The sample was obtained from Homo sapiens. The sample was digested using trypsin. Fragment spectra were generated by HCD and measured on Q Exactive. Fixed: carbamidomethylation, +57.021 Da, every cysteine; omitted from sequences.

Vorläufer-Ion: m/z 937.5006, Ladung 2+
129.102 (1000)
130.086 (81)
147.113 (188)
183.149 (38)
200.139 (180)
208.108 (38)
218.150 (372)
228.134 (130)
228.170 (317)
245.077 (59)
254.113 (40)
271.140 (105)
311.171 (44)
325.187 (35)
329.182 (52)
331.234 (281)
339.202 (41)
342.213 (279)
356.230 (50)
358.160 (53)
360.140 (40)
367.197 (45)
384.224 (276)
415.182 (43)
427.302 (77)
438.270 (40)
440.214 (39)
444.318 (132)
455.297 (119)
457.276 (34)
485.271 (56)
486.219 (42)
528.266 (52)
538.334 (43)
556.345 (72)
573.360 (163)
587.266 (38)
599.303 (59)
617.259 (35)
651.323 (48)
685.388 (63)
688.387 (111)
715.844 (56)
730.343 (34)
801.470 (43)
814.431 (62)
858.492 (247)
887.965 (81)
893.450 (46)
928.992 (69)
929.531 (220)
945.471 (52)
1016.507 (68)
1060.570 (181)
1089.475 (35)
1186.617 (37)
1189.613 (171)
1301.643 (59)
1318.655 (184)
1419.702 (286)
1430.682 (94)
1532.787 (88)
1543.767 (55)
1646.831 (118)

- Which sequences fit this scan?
  VKNLTEEMAGLDEIIAK, probability 99%

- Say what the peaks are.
  129.102 (y1-H2O), 218.150 (y2), 228.170 (b2), 1419.702 (y13), 331.234 (y3), 342.213 (b3), 858.492 (y8), 929.531 (y9), 147.113 (y1), 1318.655 (y12), 1060.570 (y10), 200.139 (y2-H2O), 1189.613 (y11), 573.360 (y5), 444.318 (y4), 228.134 (int. NL), 455.297 (b4), 1646.831 (y15), 688.387 (y6), 1430.682 (b13), 1532.787 (y14), 887.965 (y16²⁺), 130.086 (y1-NH3), 427.302 (a4), 556.345 (b5), 928.992 (precursor-NH3²⁺), 1016.507 (b9), 685.388 (b6), 814.431 (b7), 245.077 (int. DE), 1301.643 (b12), 715.844 (b13²⁺), 1543.767 (b14), 358.160 (int. LDE), 528.266 (b10-H2O²⁺), 945.471 (b8), 329.182 (int. NLT), 356.230 (int. KNL), 651.323 (b12²⁺), 311.171 (int. NLT-H2O), 801.470 (y7), 538.334 (b5-H2O), 415.182 (int. GLDE), 438.270 (b4-NH3), 360.140 (int. TEE), 1186.617 (b11), 325.187 (b3-NH3), 457.276 (int. KNLT)

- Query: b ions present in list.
  b2, b3, b4, b5, b6, b7, b8, b9, b11, b12, b13 and b14.

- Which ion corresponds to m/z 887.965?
  At m/z 887.965: y16²⁺, corresponding to the last 16 residues (KNLTEEMAGLDEIIAK), charge 2+.

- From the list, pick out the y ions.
  y1, y2, y3, y4, y5, y6, y7, y8, y9, y10, y11, y12, y13, y14, y15 and y16.

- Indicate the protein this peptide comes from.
  Myosin-6 (MYH6, P13533), residues 977 to 993 (not unique: other genes encoding it, 1).